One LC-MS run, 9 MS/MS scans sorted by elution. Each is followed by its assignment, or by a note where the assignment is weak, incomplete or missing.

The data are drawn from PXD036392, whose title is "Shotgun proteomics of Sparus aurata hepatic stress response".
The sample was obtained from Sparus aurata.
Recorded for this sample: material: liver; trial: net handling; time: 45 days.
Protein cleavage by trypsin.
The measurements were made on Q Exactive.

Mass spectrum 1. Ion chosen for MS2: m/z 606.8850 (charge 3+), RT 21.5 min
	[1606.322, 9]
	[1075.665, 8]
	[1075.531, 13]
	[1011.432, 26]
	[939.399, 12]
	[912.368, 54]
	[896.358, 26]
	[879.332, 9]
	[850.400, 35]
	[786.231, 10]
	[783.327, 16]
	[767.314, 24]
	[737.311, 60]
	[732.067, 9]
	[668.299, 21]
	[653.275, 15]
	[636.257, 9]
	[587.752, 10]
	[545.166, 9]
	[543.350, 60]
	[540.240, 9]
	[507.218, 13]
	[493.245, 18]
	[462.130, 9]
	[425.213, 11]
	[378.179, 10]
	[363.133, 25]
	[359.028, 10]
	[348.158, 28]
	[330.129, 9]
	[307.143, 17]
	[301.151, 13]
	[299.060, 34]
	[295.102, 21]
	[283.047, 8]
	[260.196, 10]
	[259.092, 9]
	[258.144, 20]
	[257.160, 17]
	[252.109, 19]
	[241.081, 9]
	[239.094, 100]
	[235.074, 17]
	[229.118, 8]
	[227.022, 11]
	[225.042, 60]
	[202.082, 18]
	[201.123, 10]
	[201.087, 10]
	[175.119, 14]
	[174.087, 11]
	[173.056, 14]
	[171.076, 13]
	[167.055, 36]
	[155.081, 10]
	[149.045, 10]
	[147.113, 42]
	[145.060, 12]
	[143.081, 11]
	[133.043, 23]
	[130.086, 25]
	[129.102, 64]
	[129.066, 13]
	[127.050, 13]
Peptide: GDEC(+57.02)TC(+57.02)AEENC(+57.02)SMQK, probability 99%
Explained intensity: 25%
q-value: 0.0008
Precursor neutral mass: 1817.633 Da
Fragment annotation:
129.102: y1-H2O
147.113: y1
896.358: y7
130.086: y1-NH3
767.314: y6
133.043: immonium C(cam)
258.144: y2-NH3
493.245: y4
257.160: y2-H2O
653.275: y5
173.056: b2
145.060: a2
879.332: y7-NH3
545.166: b5-H2O
462.130: b4

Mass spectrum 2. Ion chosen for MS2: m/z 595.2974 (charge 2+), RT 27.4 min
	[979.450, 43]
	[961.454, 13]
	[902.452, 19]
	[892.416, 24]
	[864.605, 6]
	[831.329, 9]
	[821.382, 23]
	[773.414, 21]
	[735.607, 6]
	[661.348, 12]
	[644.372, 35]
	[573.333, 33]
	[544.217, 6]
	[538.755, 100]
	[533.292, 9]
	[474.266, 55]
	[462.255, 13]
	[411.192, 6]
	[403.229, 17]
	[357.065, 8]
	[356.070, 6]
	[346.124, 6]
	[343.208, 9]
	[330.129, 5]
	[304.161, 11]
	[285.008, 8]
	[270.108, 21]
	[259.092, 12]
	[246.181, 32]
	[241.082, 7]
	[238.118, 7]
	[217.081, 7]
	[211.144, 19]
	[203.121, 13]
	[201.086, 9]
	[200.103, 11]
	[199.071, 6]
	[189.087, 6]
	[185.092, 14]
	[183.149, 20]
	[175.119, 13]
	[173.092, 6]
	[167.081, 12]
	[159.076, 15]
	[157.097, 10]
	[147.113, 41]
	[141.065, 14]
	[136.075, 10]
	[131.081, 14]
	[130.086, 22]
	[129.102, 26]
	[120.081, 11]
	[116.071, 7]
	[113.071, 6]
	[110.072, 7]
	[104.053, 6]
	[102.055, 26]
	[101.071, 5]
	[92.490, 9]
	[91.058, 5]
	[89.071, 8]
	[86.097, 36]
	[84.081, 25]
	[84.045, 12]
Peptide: LPSAC(+57.02)QASEVK, probability 99%
Explained intensity: 48%
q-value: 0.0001
Precursor neutral mass: 1188.580 Da
Fragment annotation:
538.755: y10²⁺
979.450: y9
147.113: y1
86.097: immonium L/I
246.181: y2
102.055: immonium E
129.102: y1-H2O
84.081: immonium K-NH3
892.416: y8
821.382: y7
130.086: y1-NH3
183.149: a2
211.144: b2
462.255: y4
84.045: immonium E-H2O
661.348: y6
533.292: y5
411.192: y7²⁺
544.217: int(PSAC(+57.02)Q)
101.071: immonium Q

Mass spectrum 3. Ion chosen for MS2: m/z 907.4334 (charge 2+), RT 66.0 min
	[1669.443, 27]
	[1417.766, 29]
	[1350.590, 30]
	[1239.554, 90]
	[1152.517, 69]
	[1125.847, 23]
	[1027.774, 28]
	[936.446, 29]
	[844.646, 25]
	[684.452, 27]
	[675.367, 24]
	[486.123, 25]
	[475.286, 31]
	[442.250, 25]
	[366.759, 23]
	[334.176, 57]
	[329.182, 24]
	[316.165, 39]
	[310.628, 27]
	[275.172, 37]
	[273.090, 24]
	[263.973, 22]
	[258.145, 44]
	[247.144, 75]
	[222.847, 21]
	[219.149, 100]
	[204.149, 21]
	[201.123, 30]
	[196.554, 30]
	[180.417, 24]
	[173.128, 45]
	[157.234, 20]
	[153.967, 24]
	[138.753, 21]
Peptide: FVSLQSTDC(+57.02)TAESIQK, probability 99%
Explained intensity: 61%
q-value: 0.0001
Precursor neutral mass: 1812.852 Da
Fragment annotation:
219.149: a2
1239.554: y11
247.144: b2
1152.517: y10
334.176: b3
173.128: int(SL-CO)
258.145: y2-NH3
316.165: b3-H2O
275.172: y2
475.286: y4
1350.590: y12-NH3
201.123: int(SL)
936.446: y8
675.367: y6
329.182: int(SLQ)

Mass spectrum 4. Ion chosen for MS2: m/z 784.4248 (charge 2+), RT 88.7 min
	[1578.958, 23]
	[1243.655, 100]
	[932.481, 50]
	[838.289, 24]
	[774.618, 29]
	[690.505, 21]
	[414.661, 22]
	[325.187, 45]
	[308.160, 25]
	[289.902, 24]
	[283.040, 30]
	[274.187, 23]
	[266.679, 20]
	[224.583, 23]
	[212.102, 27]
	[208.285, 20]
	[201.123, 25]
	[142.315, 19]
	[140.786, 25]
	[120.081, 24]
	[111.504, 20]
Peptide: NPLPTLALGQSSDVR, probability 90%
Explained intensity: 44%
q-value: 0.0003
Precursor neutral mass: 1566.835 Da
Fragment annotation:
1243.655: y12
932.481: y9
325.187: b3
212.102: b2
308.160: b3-NH3
274.187: y2

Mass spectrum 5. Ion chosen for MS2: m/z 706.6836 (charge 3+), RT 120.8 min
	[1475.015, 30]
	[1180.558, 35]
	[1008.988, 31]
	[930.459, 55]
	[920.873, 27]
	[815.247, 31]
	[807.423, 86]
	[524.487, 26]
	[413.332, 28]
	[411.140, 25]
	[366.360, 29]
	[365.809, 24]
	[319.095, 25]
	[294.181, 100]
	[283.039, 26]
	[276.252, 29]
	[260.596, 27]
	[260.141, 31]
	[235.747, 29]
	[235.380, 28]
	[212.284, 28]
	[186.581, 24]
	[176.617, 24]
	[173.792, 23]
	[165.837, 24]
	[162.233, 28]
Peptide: MKLEADLHNMQGLVEDFK, probability 60%
Precursor neutral mass: 2117.029 Da
Fragment annotation:
294.181: y2
807.423: y7
1180.558: y10
260.141: b2

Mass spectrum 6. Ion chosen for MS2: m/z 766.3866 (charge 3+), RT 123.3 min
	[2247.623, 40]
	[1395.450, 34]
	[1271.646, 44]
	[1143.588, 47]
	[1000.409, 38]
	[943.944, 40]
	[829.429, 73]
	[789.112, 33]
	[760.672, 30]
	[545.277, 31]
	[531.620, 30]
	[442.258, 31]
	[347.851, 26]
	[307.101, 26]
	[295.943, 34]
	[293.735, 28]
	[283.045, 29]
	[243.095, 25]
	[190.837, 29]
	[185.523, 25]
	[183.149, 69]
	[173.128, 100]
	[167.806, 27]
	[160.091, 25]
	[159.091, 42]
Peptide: SIPLGEGWWGAGEKPLLEDDK, probability 60%
Precursor neutral mass: 2296.138 Da
Fragment annotation:
173.128: a2
829.429: y7
1143.588: y10
1271.646: y12
159.091: immonium W
943.944: y17²⁺

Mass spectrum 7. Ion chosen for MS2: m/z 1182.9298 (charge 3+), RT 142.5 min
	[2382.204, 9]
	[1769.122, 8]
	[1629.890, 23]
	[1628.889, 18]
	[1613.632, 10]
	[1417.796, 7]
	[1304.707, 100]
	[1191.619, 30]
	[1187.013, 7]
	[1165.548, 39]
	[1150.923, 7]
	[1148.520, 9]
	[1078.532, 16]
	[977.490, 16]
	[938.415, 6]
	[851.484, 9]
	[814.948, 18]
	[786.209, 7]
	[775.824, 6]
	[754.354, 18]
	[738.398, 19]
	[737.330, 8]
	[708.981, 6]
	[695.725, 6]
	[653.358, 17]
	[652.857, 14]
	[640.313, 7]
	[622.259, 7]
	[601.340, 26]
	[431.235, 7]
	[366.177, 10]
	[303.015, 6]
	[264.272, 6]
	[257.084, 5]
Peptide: MGPGPNGPMVNIPPSLMNNPNIPNEIIHGLQAGR, probability 90%
Explained intensity: 71%
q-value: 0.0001
Precursor neutral mass: 3545.768 Da
Fragment annotation:
1304.707: y12
1165.548: b12
1191.619: y22²⁺
601.340: y6
1629.890: y15 isotope
738.398: y7
814.948: y15²⁺
1628.889: y15
653.358: y12²⁺ isotope
652.857: y12²⁺
366.177: int(PGPN)
851.484: y8
1148.520: b12-NH3
640.313: int(PPSLMN)
1417.796: y13
431.235: y4
938.415: b10

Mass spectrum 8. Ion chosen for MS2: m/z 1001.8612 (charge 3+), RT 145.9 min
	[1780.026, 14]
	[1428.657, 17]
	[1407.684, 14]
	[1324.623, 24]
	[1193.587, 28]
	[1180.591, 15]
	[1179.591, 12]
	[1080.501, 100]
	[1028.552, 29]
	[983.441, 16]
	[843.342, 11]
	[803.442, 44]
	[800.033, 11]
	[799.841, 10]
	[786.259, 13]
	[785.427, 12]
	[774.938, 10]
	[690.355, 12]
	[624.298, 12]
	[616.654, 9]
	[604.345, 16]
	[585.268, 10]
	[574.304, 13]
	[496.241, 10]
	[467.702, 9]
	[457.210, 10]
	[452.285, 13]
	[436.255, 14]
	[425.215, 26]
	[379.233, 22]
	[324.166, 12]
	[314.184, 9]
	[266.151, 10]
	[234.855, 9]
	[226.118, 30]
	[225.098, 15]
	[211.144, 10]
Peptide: SHVTPPALPQPILQSLMLPLMDQDYAK, probability 90%
Explained intensity: 74%
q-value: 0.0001
Precursor neutral mass: 3002.562 Da
Fragment annotation:
1080.501: y9
803.442: b8
226.118: int(PQ)
1028.552: b10
1193.587: y10
425.215: b4
1324.623: y11
379.233: int(PPAL)
604.345: int(PPALPQ)
983.441: y8
225.098: b2
436.255: int(LPQP)
452.285: int(QPIL)
624.298: y5
785.427: b8-H2O
324.166: b3
690.355: b7
266.151: int(PPA)
774.938: b15-H2O²⁺
496.241: y4
211.144: int(LP)
585.268: int(PLMDQ)
457.210: int(PLMD)

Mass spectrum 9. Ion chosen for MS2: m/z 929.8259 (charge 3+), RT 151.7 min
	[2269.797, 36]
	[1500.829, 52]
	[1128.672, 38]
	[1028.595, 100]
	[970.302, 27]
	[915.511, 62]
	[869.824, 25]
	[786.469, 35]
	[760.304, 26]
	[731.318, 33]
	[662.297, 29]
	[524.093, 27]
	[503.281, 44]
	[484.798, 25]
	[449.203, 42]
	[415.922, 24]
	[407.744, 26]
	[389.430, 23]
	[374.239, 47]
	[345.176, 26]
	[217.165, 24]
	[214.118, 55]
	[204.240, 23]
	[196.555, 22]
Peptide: NVSTSTDAVSVVQGSDLVIEAIVENLK, probability 60%
Precursor neutral mass: 2786.456 Da
Fragment annotation:
1028.595: y9
915.511: y8
214.118: b2
374.239: y3
503.281: y4
786.469: y7